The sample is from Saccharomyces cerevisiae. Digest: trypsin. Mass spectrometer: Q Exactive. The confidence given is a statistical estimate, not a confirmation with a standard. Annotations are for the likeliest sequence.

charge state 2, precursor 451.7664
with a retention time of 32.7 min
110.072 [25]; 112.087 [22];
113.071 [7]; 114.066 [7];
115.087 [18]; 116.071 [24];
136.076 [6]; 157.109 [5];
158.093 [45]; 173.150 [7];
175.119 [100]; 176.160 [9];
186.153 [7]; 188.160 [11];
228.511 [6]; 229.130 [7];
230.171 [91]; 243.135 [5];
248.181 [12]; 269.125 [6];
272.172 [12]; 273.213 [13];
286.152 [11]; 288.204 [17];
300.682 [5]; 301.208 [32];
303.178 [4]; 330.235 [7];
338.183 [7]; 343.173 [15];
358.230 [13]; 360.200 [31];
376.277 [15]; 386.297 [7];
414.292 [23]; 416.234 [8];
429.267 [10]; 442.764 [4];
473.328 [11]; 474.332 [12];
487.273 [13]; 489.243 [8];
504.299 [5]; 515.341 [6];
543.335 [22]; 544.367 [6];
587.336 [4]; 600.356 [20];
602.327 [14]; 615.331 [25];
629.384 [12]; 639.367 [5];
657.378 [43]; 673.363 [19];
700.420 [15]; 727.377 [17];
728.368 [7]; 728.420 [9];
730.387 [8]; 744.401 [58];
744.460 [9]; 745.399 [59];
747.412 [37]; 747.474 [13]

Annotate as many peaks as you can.
y1 175.119
y3 303.178
y4 360.200
y5 489.243
y6 602.327
b1 301.208
b2 414.292
b3 543.335
b4 600.356
b5 657.378
b6 728.420
y1-H2O 157.109
y1-NH3 158.093
y2-NH3 229.130
y3-NH3 286.152
y4-NH3 343.173
b5-H2O 639.367
a1 273.213
a2 386.297
a3 515.341
a5 629.384
a6 700.420
precursor-H2O++ 442.764
imm. R-NH3 112.087
cleaved tag 230.171

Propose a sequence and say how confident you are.
[TMT6plex]-ALEGGAR (near certain)

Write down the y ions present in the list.
y1, y3, y4, y5 and y6.

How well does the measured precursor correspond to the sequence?
m/z (calc) = 451.7665; error = -0.2 ppm.

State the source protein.
Homocitrate synthase, cytosolic isozyme (LYS20, P48570), residues 227 to 233; the same sequence is also encoded elsewhere (other genes: 1).

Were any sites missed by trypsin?
None were missed.